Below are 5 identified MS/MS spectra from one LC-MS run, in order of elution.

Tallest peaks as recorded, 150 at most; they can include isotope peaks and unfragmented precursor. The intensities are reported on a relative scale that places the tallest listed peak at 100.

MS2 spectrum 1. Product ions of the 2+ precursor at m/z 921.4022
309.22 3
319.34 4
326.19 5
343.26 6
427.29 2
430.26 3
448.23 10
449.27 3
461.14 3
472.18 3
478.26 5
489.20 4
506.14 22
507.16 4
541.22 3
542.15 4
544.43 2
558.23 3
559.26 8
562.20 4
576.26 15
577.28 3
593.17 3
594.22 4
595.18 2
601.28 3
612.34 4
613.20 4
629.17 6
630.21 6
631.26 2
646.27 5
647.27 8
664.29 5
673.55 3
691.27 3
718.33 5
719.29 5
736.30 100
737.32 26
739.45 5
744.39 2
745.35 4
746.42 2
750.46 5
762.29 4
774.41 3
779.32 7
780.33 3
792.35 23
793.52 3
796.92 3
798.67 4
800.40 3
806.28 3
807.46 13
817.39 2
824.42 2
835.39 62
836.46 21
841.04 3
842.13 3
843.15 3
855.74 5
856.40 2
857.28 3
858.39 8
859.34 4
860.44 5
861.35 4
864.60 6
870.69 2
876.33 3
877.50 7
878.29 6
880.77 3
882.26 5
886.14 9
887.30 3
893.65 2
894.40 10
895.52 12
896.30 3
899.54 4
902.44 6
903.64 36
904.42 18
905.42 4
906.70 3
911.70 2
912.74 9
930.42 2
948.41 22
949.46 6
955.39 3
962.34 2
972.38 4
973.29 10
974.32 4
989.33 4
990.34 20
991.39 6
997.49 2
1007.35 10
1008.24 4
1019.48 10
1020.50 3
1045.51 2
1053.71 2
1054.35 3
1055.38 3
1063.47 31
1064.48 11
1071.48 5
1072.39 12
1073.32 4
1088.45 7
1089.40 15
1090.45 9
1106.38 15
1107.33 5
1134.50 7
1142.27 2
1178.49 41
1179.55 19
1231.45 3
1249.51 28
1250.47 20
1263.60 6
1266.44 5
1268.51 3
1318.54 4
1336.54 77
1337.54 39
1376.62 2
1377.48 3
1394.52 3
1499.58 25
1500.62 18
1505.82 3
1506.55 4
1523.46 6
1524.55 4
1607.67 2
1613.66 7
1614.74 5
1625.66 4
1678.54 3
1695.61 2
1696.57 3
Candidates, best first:
#1 NNNYSADDIVC(cam)QETAK - 0.99
Bond coverage: 13 of 15; Order taken from the database: T14-A15
Annotation:
* 448.23 = y4
* 449.27 = y4 isotope
* 489.20 = b4-NH3
* 506.14 = b4
* 507.16 = b4 isotope
* 558.23 = y5-H2O
* 559.26 = y5-NH3
* 576.26 = y5
* 577.28 = y5 isotope
* 593.17 = b5
* 646.27 = b6-H2O
* 647.27 = b6-NH3
* 664.29 = b6
* 736.30 = y6
* 737.32 = y6 isotope
* 762.29 = b7-NH3
* 779.32 = b7
* 780.33 = b7 isotope
* 807.46 = y14++
* 835.39 = y7
* 836.46 = y7 isotope
* 876.33 = b8-H2O
* 894.40 = b8
* 930.42 = y8-H2O
* 948.41 = y8
* 949.46 = y8 isotope
* 989.33 = b9-H2O
* 990.34 = b9-NH3
* 991.39 = b9-NH3 isotope
* 1007.35 = b9
* 1008.24 = b9 isotope
* 1045.51 = y9-H2O
* 1063.47 = y9
* 1064.48 = y9 isotope
* 1088.45 = b10-H2O
* 1089.40 = b10-NH3
* 1090.45 = b10-NH3 isotope
* 1106.38 = b10
* 1107.33 = b10 isotope
* 1178.49 = y10
* 1179.55 = y10 isotope
* 1249.51 = y11
* 1250.47 = y11 isotope
* 1266.44 = b11
* 1318.54 = y12-H2O
* 1336.54 = y12
* 1337.54 = y12 isotope
* 1377.48 = b12-NH3
* 1394.52 = b12
* 1499.58 = y13
* 1500.62 = y13 isotope
* 1506.55 = b13-NH3
* 1523.46 = b13
* 1524.55 = b13 isotope
* 1607.67 = b14-NH3
* 1613.66 = y14
* 1614.74 = y14 isotope
* 1695.61 = b15

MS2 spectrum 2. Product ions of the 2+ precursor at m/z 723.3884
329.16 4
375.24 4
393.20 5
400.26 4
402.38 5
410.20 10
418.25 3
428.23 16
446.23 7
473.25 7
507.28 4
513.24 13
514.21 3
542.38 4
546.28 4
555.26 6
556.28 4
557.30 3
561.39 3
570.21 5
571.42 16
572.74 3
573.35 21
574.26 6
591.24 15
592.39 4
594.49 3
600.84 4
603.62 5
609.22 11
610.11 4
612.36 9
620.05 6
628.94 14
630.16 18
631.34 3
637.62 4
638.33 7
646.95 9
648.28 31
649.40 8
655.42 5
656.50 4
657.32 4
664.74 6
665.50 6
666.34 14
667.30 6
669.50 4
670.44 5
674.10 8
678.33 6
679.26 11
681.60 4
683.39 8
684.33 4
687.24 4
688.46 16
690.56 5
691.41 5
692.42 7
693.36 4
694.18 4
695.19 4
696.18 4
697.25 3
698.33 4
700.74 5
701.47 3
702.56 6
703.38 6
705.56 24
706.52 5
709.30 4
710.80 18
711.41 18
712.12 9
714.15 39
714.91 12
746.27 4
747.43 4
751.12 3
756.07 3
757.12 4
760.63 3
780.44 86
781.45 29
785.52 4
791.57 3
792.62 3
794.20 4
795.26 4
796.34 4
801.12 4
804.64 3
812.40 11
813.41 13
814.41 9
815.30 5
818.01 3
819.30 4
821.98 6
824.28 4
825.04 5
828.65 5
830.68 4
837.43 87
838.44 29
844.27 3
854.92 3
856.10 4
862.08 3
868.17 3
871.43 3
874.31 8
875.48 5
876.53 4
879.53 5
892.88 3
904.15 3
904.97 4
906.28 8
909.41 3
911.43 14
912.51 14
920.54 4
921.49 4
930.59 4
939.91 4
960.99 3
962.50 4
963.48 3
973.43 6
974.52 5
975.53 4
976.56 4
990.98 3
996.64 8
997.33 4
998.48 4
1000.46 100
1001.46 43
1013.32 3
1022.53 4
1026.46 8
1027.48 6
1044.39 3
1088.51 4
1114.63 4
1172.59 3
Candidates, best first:
#1 GTSSIYGPPIAGAVR - 0.99
Bond coverage: 6 of 14; Order taken from the database: G1-I5, P9-I10, A11-A13, V14-R15
Annotation:
* 428.23 = b5-H2O
* 446.23 = b5
* 473.25 = y5
* 591.24 = b6-H2O
* 592.39 = b6-H2O isotope
* 609.22 = b6
* 610.11 = b6 isotope
* 648.28 = b7-H2O
* 649.40 = b7-H2O isotope
* 666.34 = b7
* 667.30 = b7 isotope
* 683.39 = y7
* 684.33 = y7 isotope
* 714.15 = prec-H2O++
* 780.44 = y8
* 781.45 = y8 isotope
* 837.43 = y9
* 838.44 = y9 isotope
* 973.43 = b10
* 1000.46 = y10
* 1001.46 = y10 isotope
* 1172.59 = b13

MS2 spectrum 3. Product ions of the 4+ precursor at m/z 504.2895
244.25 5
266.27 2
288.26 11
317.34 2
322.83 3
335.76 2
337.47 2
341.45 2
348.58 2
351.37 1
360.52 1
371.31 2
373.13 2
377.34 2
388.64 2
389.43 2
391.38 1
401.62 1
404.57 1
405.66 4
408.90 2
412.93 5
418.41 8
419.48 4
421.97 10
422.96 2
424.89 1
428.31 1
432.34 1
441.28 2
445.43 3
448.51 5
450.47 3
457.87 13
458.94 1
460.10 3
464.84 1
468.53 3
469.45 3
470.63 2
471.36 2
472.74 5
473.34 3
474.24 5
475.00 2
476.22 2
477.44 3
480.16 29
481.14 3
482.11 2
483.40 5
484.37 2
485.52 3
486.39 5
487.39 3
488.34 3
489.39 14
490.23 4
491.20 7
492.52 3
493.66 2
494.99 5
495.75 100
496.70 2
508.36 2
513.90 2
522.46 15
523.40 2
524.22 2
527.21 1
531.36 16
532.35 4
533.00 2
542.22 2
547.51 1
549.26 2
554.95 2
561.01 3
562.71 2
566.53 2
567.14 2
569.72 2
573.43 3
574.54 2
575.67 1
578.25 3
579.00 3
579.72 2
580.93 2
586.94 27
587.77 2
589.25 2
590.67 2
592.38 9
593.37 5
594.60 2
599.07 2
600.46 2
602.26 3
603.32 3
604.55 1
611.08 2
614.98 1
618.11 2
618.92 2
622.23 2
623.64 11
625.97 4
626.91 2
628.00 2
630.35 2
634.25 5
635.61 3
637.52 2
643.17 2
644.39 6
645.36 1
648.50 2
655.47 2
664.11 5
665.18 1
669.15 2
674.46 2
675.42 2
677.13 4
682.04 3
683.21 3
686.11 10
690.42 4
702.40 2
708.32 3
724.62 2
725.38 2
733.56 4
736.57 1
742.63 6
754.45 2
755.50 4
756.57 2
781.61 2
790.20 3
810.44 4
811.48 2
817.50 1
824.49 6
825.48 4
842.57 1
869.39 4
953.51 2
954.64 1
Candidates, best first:
#1 KIDRPGNYVEPTIITGLK - 0.99
Bond coverage: 5 of 17; Order taken from the database: K1-V9, P11-T12, T15-K18
Annotation:
* 418.41 = y4
* 421.97 = y8++
* 457.87 = b12+++
* 495.75 = b13+++
* 522.46 = b9++
* 531.36 = y5
* 532.35 = y5 isotope
* 586.94 = b10++
* 592.38 = b5-H2O
* 623.64 = b17+++ or y17-H2O+++
* 644.39 = y6
* 645.36 = y6 isotope
* 686.11 = b12++

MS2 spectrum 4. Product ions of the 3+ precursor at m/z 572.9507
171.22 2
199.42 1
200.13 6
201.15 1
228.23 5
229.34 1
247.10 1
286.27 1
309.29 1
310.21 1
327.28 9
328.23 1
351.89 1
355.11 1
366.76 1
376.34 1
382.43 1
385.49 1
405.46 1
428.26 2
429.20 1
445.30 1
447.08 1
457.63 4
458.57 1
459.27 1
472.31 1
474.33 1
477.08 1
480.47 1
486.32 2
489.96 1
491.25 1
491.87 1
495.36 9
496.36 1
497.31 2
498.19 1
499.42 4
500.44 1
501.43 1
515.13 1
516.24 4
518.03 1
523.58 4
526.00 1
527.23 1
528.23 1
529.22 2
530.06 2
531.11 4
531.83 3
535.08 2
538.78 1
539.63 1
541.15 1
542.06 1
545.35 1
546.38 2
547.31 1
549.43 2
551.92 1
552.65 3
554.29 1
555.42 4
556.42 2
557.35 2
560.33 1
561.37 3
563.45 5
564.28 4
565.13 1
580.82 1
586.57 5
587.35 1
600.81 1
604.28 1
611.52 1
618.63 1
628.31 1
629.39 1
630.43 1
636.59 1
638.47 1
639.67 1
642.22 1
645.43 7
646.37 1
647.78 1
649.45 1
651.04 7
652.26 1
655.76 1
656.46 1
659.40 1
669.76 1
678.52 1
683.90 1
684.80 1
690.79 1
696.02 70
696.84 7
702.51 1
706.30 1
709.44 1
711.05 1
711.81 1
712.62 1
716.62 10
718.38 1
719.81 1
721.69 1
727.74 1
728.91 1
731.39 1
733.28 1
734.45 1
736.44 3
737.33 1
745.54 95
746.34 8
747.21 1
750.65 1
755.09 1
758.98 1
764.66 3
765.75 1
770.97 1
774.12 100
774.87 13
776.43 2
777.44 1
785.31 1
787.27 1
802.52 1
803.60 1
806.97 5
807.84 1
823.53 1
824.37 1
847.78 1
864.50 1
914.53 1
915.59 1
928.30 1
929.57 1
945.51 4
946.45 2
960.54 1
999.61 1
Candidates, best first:
#1 NLVTEVFPDHDFQR - 0.99
Bond coverage: 5 of 13; Order taken from the database: N1-L2, E5-V6, P8-R14
Annotation:
* 200.13 = a2
* 228.23 = b2
* 327.28 = b3
* 457.63 = y7++
* 499.42 = b9-H2O++
* 531.11 = y8++
* 645.43 = y10++
* 696.02 = y11++
* 736.44 = y12-H2O++
* 745.54 = y12++

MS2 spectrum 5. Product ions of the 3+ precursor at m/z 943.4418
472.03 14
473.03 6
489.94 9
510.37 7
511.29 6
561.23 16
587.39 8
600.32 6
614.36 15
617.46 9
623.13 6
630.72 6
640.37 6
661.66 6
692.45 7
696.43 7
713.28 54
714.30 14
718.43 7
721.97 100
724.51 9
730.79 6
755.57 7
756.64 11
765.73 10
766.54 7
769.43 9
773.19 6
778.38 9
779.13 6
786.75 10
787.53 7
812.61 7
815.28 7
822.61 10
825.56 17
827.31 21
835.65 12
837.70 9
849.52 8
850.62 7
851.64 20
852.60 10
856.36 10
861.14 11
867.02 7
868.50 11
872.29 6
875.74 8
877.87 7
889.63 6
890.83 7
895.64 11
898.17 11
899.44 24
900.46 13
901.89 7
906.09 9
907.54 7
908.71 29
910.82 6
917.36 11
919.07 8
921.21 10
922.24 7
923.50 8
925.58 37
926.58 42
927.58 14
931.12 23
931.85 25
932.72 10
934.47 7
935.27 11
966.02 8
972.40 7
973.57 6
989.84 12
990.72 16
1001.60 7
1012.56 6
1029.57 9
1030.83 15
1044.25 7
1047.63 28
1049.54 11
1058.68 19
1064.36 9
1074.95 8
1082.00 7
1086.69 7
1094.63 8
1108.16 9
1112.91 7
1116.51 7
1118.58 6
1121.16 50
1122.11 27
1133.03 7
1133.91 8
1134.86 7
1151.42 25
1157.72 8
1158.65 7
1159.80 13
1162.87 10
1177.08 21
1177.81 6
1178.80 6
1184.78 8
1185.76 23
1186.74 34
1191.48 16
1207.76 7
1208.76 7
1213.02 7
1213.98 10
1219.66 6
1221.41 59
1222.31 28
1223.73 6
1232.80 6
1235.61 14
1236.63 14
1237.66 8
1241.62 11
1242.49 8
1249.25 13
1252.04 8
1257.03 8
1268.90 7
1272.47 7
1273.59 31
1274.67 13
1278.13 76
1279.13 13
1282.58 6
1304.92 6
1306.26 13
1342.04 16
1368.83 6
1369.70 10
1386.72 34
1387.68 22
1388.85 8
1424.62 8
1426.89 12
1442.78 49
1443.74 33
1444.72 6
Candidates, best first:
#1 NPSAMLVNMAEDLPDNYQTTLYEAK - 0.90
Bond coverage: 11 of 24; Order taken from the database: N1-L6, N8-A10, E11-D12, P14-N16, Y17-Q18, T20-L21, A24-K25
Annotation:
* 510.37 = y4
* 614.36 = b6
* 713.28 = b7
* 714.30 = b7 isotope
* 721.97 = y12++
* 724.51 = y6
* 778.38 = y13++
* 825.56 = y7
* 1029.57 = b10
* 1058.68 = y18++
* 1108.16 = y19++
* 1116.51 = y9
* 1241.62 = b22++
* 1273.59 = b12
* 1274.67 = b12 isotope
* 1306.26 = b23++
* 1386.72 = b13
* 1387.68 = b13 isotope
* 1442.78 = y12
* 1443.74 = y12 isotope

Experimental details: Taxon: Magallana gigas. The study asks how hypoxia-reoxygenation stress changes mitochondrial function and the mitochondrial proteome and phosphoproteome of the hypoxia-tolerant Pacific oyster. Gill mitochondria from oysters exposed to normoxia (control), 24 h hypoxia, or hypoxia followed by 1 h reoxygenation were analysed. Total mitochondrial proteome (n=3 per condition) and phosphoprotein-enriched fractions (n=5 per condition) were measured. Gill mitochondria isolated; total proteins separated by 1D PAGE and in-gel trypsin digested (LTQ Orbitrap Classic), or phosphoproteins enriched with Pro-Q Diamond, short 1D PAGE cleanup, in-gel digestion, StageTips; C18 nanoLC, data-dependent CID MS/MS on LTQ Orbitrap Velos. Recorded for this sample: material: gill mitochondria; extract: phosphoprotein-enriched mitochondrial proteins. Digestion protease: trypsin. Fragmentation was done with CID. Expect fragment mass errors of up to 0.5 m/z.